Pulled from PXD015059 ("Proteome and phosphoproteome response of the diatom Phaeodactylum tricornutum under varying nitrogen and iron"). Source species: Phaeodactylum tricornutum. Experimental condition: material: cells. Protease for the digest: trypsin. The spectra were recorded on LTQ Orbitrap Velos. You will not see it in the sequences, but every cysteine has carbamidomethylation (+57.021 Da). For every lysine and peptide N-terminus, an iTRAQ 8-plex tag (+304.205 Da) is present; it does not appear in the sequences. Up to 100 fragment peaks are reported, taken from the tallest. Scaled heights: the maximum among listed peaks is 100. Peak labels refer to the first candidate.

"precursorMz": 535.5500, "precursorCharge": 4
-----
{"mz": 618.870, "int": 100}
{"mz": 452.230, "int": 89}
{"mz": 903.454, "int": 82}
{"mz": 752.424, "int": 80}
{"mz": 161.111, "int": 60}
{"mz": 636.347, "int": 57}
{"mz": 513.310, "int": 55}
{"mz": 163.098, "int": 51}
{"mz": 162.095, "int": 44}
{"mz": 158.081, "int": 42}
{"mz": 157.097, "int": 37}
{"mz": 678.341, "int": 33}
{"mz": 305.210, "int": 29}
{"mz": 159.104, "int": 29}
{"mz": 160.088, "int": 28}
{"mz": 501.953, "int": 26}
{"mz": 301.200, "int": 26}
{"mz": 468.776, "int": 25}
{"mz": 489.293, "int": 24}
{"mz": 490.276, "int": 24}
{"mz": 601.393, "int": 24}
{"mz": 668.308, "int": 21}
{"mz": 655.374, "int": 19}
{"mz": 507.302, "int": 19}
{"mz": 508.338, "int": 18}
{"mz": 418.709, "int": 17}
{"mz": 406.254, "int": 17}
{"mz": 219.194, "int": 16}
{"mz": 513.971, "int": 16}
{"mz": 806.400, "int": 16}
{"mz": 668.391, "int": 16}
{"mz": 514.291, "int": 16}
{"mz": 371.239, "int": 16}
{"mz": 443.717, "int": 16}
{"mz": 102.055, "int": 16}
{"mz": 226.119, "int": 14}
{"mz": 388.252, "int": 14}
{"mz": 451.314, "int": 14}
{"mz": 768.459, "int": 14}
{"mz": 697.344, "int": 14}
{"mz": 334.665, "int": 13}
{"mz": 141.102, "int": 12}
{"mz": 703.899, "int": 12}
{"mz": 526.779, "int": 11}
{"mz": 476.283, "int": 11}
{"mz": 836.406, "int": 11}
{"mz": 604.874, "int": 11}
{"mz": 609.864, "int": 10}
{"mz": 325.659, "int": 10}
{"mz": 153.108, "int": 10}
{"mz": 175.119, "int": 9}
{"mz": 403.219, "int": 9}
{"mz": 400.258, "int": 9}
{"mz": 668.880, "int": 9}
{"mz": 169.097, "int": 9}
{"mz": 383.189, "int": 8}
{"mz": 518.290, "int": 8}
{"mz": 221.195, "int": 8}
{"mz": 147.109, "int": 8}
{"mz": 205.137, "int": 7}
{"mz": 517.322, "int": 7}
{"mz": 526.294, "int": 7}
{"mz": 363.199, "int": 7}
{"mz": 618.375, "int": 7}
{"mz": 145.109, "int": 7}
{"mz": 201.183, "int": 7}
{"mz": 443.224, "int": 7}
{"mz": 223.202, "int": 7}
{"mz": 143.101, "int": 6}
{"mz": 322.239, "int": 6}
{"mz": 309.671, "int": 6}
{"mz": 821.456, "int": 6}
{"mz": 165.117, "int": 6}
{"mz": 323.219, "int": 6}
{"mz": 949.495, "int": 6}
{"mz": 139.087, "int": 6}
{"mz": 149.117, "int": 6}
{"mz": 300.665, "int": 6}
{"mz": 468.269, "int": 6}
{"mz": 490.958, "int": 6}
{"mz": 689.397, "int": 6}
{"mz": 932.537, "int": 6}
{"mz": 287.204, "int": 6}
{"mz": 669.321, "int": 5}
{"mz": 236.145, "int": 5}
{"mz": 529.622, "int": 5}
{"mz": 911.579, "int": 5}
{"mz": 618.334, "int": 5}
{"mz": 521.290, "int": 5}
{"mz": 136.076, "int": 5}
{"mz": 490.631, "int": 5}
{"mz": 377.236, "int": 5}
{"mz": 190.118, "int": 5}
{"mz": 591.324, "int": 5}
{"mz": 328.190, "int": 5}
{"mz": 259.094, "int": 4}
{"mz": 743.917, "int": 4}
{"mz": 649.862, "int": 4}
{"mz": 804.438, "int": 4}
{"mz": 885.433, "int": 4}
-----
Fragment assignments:
102.055: immonium E
175.119: y1
305.210: intact tag
363.199: y3
443.224: y8-18(2+)
443.717: y8-17(2+)
452.230: y8(2+)
476.283: y4
489.293: b2-18
501.953: y11(3+)
601.393: internal PAK
609.864: b6-18(2+)
618.334: b3-18
618.870: b6(2+)
636.347: b3
678.341: y6
703.899: y10(2+)
743.917: y11-17(2+)
752.424: y11(2+)
804.438: b5
806.400: y7
903.454: y8
First choice: TTEPAKPQSDITSR
Certainty: confident
Modifications: only the fixed ones | Precursor mass error: -3.9 ppm | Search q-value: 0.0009